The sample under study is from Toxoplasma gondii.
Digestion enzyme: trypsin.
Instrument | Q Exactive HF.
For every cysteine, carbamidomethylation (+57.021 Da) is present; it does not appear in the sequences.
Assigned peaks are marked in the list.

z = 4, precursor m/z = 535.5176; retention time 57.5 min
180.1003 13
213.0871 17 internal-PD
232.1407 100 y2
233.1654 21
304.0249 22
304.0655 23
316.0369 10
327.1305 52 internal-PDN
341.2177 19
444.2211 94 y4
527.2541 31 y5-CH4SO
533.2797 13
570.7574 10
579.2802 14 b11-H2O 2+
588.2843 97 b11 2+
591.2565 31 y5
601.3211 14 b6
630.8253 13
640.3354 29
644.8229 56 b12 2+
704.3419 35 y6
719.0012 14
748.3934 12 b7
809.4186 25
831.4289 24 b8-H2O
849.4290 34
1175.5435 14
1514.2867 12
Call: GLVHGHFTPDNLFIM(+15.99)PDGR
ID confidence: 0.99
Mods: oxidation on M15 | Error: +2.1 ppm | Matched intensity: 68% | Bonds covered: 8 of 18 | Observed mass: 2138.041 Da | Residues whose order the peaks leave open: G1-H6, T8-N11, P16-D17, G18-R19